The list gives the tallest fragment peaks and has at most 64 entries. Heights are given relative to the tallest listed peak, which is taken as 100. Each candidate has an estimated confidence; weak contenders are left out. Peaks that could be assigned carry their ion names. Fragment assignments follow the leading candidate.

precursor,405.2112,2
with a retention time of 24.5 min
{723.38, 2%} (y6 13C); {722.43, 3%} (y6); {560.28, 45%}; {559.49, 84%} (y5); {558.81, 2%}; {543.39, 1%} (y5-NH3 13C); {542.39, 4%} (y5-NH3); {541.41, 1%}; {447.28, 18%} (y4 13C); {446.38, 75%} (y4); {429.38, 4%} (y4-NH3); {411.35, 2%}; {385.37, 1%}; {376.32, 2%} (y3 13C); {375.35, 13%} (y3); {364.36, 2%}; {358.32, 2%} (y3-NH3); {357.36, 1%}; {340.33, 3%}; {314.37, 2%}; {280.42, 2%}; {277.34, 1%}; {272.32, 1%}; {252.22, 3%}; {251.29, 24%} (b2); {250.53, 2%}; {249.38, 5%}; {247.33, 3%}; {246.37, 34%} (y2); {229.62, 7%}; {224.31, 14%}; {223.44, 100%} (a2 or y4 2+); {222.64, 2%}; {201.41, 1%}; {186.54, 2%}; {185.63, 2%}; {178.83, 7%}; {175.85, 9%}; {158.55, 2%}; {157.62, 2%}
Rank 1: SYIAEAR (prob. 98%)
Error: -0.1 ppm
Cleavages seen: 5 of 6
Neutral mass: 808.408 Da
Residues the ladder does not order: A6-R7

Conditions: Proteolysis: trypsin. Which instrument and fragmentation? Orbitrap Fusion Lumos and HCD. Fragment m/z values are accurate only to about 0.5.